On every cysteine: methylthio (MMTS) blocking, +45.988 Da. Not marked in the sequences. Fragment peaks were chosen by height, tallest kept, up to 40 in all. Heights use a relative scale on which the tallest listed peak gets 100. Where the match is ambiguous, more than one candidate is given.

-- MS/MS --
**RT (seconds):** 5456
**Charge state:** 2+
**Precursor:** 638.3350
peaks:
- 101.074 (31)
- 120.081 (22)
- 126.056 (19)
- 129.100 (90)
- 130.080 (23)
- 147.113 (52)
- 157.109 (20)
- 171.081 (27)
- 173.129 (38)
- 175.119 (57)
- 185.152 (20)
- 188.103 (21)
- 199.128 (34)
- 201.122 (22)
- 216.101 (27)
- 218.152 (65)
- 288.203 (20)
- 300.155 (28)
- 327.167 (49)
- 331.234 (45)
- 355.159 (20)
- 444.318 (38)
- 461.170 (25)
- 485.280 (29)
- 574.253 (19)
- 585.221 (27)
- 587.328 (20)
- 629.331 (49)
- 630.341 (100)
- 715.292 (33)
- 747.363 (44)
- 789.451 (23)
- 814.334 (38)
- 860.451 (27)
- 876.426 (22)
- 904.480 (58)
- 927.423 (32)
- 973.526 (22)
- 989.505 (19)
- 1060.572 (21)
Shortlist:
- QSGVDDMVLLAK | 0.99
Molecular formula: C54H94N14O19S
Theoretical neutral mass: 1274.6540 Da
Bond coverage: 7 of 11
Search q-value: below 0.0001
Precursor neutral mass: 1274.655 Da
Ions assigned: y(1) +K (147.11) | y(2) +A (218.15) | y(3) +L (331.23) | y(4) +L (444.32) | y(7) +DMV (789.45) | y(8) +D (904.48) | y(10) +GV (1060.57) | b(2) +QS (216.10) | y(2)-NH3 (201.12) | b(4)-NH3 (355.16) | b(6)-NH3 (585.22) | b(8)-H2O (814.33) | b(9)-H2O (927.42) | a(2) (188.10) | precursor-H2O²⁺ (629.33) | VDDM internal (461.17)

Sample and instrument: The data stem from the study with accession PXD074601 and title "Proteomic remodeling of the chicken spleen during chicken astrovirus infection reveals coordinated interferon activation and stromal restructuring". Taxonomy: Gallus gallus. Protein digestion was performed with trypsin. The instrument was Q Exactive.